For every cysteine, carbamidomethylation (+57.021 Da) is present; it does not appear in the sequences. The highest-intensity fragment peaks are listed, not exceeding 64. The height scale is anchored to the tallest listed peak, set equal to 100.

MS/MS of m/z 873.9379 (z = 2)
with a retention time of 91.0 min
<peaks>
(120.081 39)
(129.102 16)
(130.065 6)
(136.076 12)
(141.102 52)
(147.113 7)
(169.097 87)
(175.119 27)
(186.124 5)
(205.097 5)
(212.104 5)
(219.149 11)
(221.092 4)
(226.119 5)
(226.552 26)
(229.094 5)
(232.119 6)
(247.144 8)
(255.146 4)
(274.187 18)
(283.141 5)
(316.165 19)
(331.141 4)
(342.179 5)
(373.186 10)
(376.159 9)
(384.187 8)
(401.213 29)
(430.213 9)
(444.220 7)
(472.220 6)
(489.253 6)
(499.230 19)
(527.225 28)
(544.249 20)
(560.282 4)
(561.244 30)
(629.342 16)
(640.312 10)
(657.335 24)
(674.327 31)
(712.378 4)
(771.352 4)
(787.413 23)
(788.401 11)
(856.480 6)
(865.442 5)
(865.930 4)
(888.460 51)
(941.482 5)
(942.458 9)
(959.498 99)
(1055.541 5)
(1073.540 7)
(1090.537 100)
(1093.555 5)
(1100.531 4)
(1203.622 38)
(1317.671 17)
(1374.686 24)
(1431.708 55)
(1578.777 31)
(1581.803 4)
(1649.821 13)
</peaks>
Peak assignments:
120.081 → Imm-F
141.102 → a2
169.097 → b2
175.119 → y1
205.097 → internal FG
229.094 → internal GGN
316.165 → b3
342.179 → internal GGNL
373.186 → b4
376.159 → internal FGGN
384.187 → y3-NH3
401.213 → y3
430.213 → internal NLMA
527.225 → b6-NH3
544.249 → b6
561.244 → y4
629.342 → a7
640.312 → b7-NH3
657.335 → b7
674.327 → y5
771.352 → b8-NH3
787.413 → y6
888.460 → y7
941.482 → y8-H2O
942.458 → b10-H2O
959.498 → y8
1055.541 → b11-H2O
1073.540 → b11
1090.537 → y9
1203.622 → y10
1317.671 → y11
1374.686 → y12
1431.708 → y13
1578.777 → y14
1649.821 → y15
Call: PAFGGNLMATIICPER
Confidence: high
Also possible: nothing close
Modified residues: only the fixed ones; Formula: C76H123N21O22S2; Error: +1.1 ppm; Share of listed intensity explained: 81%; Bond coverage: 14 of 15; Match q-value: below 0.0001; Source protein: Electron transfer flavoprotein, alpha subunit (Ferpe_1162, H9UCL8); Residues: 135-150; Protein's organism: Fervidobacterium pennivorans

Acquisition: Sample from Fervidobacterium pennivorans DSM 9078. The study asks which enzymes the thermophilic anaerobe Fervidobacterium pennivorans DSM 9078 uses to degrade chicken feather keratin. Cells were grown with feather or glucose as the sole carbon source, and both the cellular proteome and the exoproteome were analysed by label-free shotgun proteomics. Recorded for this sample: strain: DSM 9078; genome: CP003260. The peptides result from digestion with trypsin. The mass spectrometer was Orbitrap Exploris 480.